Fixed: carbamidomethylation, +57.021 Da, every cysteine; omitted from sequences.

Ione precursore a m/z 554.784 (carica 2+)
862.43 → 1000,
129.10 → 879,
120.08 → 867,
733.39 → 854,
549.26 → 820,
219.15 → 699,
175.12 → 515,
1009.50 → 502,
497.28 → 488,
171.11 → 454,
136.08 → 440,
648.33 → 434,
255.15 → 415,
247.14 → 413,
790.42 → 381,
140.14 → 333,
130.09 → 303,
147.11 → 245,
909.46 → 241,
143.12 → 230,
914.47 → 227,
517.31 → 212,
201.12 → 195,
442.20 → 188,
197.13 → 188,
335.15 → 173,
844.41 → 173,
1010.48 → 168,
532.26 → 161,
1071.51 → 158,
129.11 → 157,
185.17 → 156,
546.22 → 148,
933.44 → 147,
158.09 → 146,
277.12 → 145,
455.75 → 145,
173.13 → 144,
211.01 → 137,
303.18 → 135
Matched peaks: y1 (175.12); y2 (303.18); y4 (517.31); y6 (733.39); y7 (862.43); y8 (1009.50); b2 (247.14); y1-NH3 (158.09); y7-H2O (844.41); a2 (219.15); imm. F (120.08); imm. R (129.11)
Putative peptide: VFESETLQR
How sure: very strong, 99%
Lower-ranked matches: nothing close
Elemental formula: C48H77N13O17; Explained intensity: 41%; Bonds covered: 6 of 8; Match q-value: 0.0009; Measured neutral mass: 1107.553 Da; Stretches of unproven order: S4-E5, T6-L7

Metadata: Peptides were produced with trypsin as the protease. The peptide ions were fragmented by HCD; the mass spectrometer was LTQ Orbitrap Elite.